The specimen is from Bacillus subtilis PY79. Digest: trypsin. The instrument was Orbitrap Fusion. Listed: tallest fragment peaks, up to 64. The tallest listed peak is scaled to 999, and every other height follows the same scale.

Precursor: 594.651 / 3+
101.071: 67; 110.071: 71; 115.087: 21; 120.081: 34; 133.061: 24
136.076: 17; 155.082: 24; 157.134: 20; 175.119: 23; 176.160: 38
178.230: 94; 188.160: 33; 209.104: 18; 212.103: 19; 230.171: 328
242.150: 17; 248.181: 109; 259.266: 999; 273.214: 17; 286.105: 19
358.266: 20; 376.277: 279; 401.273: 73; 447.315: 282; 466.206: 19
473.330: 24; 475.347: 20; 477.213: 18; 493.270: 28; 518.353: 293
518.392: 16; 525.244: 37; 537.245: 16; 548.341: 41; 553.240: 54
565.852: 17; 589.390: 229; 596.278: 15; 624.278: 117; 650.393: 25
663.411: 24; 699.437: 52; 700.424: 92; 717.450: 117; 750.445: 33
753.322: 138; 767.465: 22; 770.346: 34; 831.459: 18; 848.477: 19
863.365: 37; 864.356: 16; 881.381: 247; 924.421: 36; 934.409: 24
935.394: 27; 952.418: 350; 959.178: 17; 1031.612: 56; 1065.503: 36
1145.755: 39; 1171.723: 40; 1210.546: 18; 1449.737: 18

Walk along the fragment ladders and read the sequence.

Converting the precursor at m/z 594.651 (3+) to neutral mass gives 1780.931 Da.

y series, read from the C-terminus, starting from water plus a proton (19.018):
y1 376.277: +357.259 = K(+229.16)
y2 447.315: +71.038 = A
y3 518.353: +71.038 = A
y4 589.390: +71.037 = A
y5 717.450: +128.060 = Q
Step from the final y ion to the whole peptide (MH+): 1064.49 = a gap of unknown composition

Reading the b ions from the N-terminus, with a proton (1.007) as the start:
b ion 553.240: +552.233 = a gap of unknown composition
b ion 624.278: +71.038 = A
b ion 753.322: +129.044 = E
b ion 881.381: +128.059 = Q
b ion 952.418: +71.037 = A
b ion 1065.503: +113.085 = L/I

What the steps support is (552.233 Da)AEQALQAAAK(tmt); they leave the rest open. Read L as L or I.

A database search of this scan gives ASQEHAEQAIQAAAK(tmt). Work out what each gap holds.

ASQEH weighs 552.229, for the gap of 552.233.
Peptide mass: 1780.927 Da (calculated).

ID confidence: 99%
Interpreted peaks: {"Q immonium": 101.071, "H immonium": 110.071, "internal HA": 209.104, "tag ion": 230.171, "internal IQ": 242.150, "y1-H2O": 358.266, "y1": 376.277, "y2": 447.315, "internal QEHA": 466.206, "y3": 518.353, "a5": 525.244, "b5": 553.240, "y4": 589.390, "b6": 624.278, "y5-NH3": 700.424, "y5": 717.450, "b7": 753.322, "b8-H2O": 863.365, "b8-NH3": 864.356, "b8": 881.381, "a9": 924.421, "b9-H2O": 934.409, "b9-NH3": 935.394, "b9": 952.418, "b10": 1065.503}